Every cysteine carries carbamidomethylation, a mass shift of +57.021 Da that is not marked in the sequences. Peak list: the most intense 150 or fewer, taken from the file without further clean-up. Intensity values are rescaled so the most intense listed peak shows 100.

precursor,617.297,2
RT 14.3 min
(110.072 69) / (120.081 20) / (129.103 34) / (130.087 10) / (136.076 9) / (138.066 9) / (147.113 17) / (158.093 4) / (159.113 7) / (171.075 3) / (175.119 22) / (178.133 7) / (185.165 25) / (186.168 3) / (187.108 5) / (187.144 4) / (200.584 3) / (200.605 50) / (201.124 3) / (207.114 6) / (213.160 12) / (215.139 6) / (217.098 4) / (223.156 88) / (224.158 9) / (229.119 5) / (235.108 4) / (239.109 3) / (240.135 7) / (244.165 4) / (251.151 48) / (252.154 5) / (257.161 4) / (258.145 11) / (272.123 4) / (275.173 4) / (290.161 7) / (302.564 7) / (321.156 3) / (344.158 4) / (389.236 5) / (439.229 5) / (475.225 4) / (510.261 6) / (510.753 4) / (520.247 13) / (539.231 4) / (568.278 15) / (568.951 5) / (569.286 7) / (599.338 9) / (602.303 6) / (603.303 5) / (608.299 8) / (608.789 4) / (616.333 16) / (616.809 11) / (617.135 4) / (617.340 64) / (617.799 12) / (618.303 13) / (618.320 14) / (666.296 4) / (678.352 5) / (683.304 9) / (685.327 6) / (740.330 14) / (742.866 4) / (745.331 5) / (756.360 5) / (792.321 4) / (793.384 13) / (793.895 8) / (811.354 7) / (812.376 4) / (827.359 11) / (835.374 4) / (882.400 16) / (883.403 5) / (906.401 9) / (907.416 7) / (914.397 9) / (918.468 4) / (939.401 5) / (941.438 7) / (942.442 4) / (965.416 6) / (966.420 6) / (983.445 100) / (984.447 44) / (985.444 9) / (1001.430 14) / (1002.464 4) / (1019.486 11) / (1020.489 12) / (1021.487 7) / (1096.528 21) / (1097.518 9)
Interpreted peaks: immonium H (110.072); immonium Y (136.076); y(1)-NH3 (158.093); y(1) (175.119); IT-CO internal (187.144); IT internal (215.139); a(2) (223.156); a(2) M+1 (224.158); b(2) (251.151); b(2) M+1 (252.154); y(2)-NH3 (321.156); y(3) (439.229); y(4) (568.278); y(4) M+1 (569.286); prec-H2O++ (608.299); prec-NH3++ (608.789); y(5) (683.304); y(6) (811.354); y(7) (882.400); y(7) M+1 (883.403); y(8)-H2O (965.416); y(8)-H2O M+1 (966.420); y(8) (983.445); y(8) M+1 (984.447); y(8) M+2 (985.444); y(9) (1096.528)
Candidate: HITAQDETYR
Chance of being right: 99%
Modifications: none; Formula: C52H80N16O19; Calculated monoisotopic mass: 1232.5786 Da; Explained intensity: 44%; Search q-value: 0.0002; Source protein: Spectrin beta chain, non-erythrocytic 2 (GEV33_002989, A0A8J6LI77); Position in protein: 1294-1303; Taxon: Tenebrio molitor; Neutral mass: 1232.579 Da; Stretches of unproven order: T8-Y9
Probably co-isolated: FSSSSGYGGGSSR/2 at m/z 618.27, with b(2) (235.108); y(6) (520.247); y(8) (740.330); y(10) (914.397); y(11) (1001.430)

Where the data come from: organism=Tenebrio molitor. Gonad proteins digested to peptides; EASY-nLC 1200 with C18 trap and 15 cm analytical column, 120-min gradient, Q Exactive HF, data-dependent acquisition. Experimental condition: material: ovary; time: 1 days post-eclosion. For digestion, trypsin was used. Measured on Q Exactive HF (HCD).